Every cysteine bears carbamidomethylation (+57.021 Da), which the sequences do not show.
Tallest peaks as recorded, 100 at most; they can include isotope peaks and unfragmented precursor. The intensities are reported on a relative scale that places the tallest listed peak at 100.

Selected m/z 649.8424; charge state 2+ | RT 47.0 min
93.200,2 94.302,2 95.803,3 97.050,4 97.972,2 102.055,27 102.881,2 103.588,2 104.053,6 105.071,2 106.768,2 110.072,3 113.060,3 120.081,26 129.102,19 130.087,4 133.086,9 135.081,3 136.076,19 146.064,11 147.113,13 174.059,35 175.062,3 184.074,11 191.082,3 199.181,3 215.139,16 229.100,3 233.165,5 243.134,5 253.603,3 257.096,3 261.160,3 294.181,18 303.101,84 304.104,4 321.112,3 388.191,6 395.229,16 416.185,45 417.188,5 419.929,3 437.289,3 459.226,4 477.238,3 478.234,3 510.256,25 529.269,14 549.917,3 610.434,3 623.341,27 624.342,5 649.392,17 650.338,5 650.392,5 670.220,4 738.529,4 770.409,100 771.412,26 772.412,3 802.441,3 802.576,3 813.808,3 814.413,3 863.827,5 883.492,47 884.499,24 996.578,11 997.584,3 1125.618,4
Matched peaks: y_1 +K 147.113, y_2 +F 294.181, y_3 +T 395.229, y_4 +D 510.256, y_5 +L 623.341, y_6 +F 770.409, y_7 +L 883.492, y_8 +L 996.578, y_9 +E 1125.618, b_1 +(+42.01)-M 174.059, b_2 +E 303.101, b_3 +L 416.185, b_4 +L 529.269, y_1-H2O 129.102, y_1-NH3 130.087, a_1 146.064, a_3 388.191, int. EL-CO 215.139, int. LF-CO 233.165, int. EL 243.134, int. LF 261.160, int. FLDT 477.238, immonium E 102.055, immonium M 104.053, immonium F 120.081, b_1 isotope 175.062, b_2 isotope 304.104, b_3 isotope 417.188, y_5 isotope 624.342, y_6 isotope 771.412, y_6 2nd isotope 772.412, y_7 isotope 884.499, y_8 isotope 997.584
First choice: (+42.01)-MELLFLDTFK - 99%
Calculated mass: 1297.6628 Da | Mass error: +5.7 ppm | Matched intensity: 80% | Bonds covered: 9 of 9 | Taxon: Homo sapiens

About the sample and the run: Sample from Homo sapiens. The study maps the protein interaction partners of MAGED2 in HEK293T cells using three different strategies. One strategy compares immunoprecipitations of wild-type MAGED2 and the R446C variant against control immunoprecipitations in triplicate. Ions fragmented via HCD.